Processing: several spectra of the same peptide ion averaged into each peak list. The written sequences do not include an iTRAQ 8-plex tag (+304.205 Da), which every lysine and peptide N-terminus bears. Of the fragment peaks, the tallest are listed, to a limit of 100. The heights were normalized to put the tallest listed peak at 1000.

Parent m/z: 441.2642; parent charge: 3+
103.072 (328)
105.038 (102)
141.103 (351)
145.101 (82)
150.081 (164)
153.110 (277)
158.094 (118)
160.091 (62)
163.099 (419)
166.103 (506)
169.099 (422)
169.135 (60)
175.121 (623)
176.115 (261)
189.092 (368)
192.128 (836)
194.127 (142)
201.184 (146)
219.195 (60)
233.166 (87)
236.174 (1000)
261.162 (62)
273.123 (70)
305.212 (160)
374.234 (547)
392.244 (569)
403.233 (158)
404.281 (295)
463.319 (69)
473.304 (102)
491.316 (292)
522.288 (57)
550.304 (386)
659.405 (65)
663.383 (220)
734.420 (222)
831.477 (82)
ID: SVPAIFLDR
Reliability: almost certain, 99%
Alternative assignments: none found
Modified residues: only the fixed ones
Calculated monoisotopic mass: 1320.7708 Da
Protein's organism: Escherichia coli
Residues the ladder does not order: L7-D8
Interpreted peaks: 175.121 y1; 403.233 y3; 550.304 y4; 663.383 y5; 734.420 y6; 831.477 y7; 392.244 b1; 491.316 b2; 659.405 b4; 158.094 y1-NH3; 273.123 y2-NH3; 473.304 b2-H2O; 463.319 a2; 305.212 tag ion

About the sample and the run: The biological source of the sample is Escherichia coli. For these spectra the fragmentation method was HCD.